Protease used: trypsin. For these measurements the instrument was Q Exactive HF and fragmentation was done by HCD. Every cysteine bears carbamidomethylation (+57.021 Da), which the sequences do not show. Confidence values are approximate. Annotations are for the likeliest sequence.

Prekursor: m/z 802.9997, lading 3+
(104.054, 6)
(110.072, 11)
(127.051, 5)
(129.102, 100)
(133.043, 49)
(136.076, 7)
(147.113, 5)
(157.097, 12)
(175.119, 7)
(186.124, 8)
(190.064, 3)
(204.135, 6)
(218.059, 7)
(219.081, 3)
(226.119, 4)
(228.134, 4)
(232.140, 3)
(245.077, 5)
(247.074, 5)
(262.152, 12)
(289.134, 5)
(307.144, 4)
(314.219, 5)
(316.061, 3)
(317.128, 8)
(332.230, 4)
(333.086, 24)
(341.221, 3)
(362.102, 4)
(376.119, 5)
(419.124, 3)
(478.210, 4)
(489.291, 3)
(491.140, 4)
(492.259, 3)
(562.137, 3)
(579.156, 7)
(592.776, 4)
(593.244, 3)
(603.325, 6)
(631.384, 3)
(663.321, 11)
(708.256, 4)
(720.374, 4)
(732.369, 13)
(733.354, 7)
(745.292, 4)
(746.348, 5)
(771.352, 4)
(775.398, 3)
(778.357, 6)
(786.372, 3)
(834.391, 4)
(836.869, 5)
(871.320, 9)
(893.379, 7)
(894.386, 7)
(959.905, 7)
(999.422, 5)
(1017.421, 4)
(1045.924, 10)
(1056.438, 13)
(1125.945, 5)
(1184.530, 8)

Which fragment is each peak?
{"y1 +K": 147.113, "y2 +G": 204.135, "y3 +K": 332.230, "y4 +C": 492.259, "y6 +GN": 663.321, "y7 +D": 778.357, "y8 +D": 893.379, "y9 +Y": 1056.438, "y10 +K": 1184.530, "y10++": 592.776, "y13++ +DEI": 771.352, "y14++ +M": 836.869, "y15++ +D": 894.386, "y16++ +M": 959.905, "y17++ +D": 1017.421, "y18++ +G": 1045.924, "y19++ +C": 1125.945, "b2 +GV": 157.097, "b3 +C": 317.128, "y2-H2O": 186.124, "y3-H2O": 314.219, "a2": 129.102, "a3": 289.134, "int(CG-CO)": 190.064, "int(CG)": 218.059, "int(DM-CO)": 219.081, "int(DE)": 245.077, "int(DM)": 247.074, "int(CGD)": 333.086, "int(DMD)": 362.102, "int(MDE)": 376.119, "int(GDMD)": 419.124, "imm(M)": 104.054, "imm(C(cam))": 133.043, "imm(Y)": 136.076}

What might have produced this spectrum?
GVCGDMDMDEIKYDDGNCKGK
Posterior probability: 90%

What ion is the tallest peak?
Peak at m/z 129.102, assigned a2: the first 2 residues (GV), charge 1+, minus CO.

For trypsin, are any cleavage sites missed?
n = 2; after K12 and K19.

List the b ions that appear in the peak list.
b2 and b3.

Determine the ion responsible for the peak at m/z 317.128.
m/z 317.128 = b3; the first 3 residues (GVC), charge 1+.